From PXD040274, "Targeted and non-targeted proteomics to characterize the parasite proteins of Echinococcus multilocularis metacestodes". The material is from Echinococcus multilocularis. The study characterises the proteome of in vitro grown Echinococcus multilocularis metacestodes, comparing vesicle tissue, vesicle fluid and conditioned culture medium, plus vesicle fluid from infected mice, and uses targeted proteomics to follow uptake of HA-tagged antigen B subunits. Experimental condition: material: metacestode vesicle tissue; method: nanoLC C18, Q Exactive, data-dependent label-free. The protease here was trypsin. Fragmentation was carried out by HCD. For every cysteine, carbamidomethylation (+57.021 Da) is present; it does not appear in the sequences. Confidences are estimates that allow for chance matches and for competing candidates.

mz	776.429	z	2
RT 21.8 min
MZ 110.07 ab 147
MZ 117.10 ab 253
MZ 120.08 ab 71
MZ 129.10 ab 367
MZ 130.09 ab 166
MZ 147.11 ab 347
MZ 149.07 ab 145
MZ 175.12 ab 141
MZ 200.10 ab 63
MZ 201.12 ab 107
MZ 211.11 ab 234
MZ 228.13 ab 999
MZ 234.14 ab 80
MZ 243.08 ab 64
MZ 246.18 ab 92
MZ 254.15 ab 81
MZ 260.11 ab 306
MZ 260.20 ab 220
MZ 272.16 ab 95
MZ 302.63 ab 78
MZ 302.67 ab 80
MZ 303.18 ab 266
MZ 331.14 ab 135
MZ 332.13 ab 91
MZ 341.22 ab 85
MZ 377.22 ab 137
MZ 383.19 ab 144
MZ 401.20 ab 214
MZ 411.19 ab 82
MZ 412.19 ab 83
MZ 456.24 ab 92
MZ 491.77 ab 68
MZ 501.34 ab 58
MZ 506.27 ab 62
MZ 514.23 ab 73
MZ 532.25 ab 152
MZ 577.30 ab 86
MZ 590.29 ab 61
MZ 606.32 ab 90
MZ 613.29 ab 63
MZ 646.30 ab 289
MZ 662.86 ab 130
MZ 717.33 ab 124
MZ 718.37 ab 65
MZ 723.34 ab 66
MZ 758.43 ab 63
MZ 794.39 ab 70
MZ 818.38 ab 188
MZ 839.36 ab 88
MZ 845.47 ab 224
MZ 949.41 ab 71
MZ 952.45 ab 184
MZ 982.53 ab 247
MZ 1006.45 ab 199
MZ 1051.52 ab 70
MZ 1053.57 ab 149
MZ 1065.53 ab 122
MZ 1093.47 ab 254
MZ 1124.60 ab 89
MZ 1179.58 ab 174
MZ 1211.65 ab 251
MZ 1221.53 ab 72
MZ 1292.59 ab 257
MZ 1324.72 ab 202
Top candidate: VQISAAHSQEQIIK [high, 99%]
Molecular formula: C67H114N20O22; Monoisotopic mass: 1550.8417 Da; Cleavages seen: 11 of 13; Protein match: 2 amino 3 ketobutyrate coenzyme A ligase (EmuJ_000107200, A0A087VY86); Location: 392-405; Taxon: Echinococcus multilocularis; Precursor neutral mass: 1550.843 Da; Residues the ladder does not order: V1-Q2, Q9-E10
Ion assignments: b2 228.13 | y1-H2O 129.10 | y1 147.11 | y11 1211.65 | y8 982.53 | b2-NH3 211.11 | y7 845.47 | y2 260.20 | y12 1324.72 | b11 1179.58 | y1-NH3 130.09 | y9 1053.57 | imm. H 110.07 | y12²⁺ 662.86 | internal-IS 201.12 | internal-ISA 272.16 | y11²⁺ 606.32 | y10 1124.60 | b3 341.22 | internal-ISA-H2O 254.15 | b10 1051.52 | y8²⁺ 491.77 | y6 758.43 | b11²⁺ 590.29 | y4 501.34